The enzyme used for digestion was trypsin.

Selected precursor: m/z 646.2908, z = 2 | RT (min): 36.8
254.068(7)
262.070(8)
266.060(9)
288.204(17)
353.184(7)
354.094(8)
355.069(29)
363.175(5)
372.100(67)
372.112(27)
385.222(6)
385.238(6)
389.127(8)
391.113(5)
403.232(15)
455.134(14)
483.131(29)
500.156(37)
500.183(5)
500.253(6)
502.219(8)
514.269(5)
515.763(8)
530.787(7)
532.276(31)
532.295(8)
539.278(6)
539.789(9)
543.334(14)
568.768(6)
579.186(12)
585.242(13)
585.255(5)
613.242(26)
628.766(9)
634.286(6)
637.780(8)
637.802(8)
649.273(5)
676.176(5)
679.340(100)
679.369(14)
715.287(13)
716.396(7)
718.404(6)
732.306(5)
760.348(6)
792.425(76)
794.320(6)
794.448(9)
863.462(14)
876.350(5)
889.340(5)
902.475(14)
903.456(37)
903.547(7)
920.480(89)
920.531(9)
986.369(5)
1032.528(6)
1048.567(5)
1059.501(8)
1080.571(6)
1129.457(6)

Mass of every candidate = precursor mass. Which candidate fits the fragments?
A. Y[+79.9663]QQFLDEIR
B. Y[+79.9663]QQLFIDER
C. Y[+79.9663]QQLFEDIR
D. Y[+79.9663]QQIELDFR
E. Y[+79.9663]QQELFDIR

It's C: Y[+79.9663]QQLFEDIR. Matched b and y ion counts: 6 for A, 7 for B, 10 for C, 6 for D and 7 for E.

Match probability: 0.99
What each peak is: 288.20: y2; 355.07: b2-NH3; 372.10: b2; 385.22: y3-H2O; 403.23: y3; 483.13: b3-NH3; 500.16: b3; 514.27: y4-H2O; 515.76: y8-H2O^2+; 532.28: y4; 585.24: a4; 613.24: b4; 637.78: precursor-NH3^2+; 679.34: y5; 792.43: y6; 889.34: b6; 902.48: y7-H2O; 903.46: y7-NH3; 920.48: y7; 986.37: b7-H2O